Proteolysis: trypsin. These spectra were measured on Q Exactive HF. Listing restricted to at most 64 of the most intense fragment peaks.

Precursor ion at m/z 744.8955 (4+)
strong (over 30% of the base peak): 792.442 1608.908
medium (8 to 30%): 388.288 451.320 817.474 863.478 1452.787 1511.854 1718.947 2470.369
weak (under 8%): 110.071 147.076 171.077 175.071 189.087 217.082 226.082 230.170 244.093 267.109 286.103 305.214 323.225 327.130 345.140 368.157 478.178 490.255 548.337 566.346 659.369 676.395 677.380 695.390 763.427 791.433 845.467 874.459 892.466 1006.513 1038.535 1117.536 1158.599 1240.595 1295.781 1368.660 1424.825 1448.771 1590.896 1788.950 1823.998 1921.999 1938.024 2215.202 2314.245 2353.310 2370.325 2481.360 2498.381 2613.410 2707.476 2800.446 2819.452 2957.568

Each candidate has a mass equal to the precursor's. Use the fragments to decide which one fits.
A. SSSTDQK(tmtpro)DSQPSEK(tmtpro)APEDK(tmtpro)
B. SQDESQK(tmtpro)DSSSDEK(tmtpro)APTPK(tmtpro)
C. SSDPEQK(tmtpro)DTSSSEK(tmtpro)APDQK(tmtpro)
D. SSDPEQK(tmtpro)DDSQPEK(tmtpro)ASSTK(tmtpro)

A.

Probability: 99%
Ions assigned: 147.076 a2, 171.077 internal-ST-H2O, 175.071 b2, 189.087 internal-ST, 217.082 internal-TD, 244.093 b3-H2O, 305.214 tag ion, 345.140 b4-H2O, 451.320 y1, 478.178 b5, 548.337 y2-H2O, 566.346 y2, 676.395 internal-DQK(tmtpro), 677.380 y3-H2O, 695.390 y3, 763.427 internal-QK(tmtpro)DS, 792.442 y4, 817.474 internal-PSEK(tmtpro)A, 845.467 y5-H2O, 863.478 y5, 1038.535 b7, 1240.595 b9, 1295.781 y6, 1368.660 b10, 1424.825 y7, 1511.854 y8, 1590.896 y9-H2O, 1608.908 y9, 1718.947 y10-H2O, 1823.998 y11, 1921.999 y12-NH3, 2353.310 y13-H2O, 2481.360 y14-H2O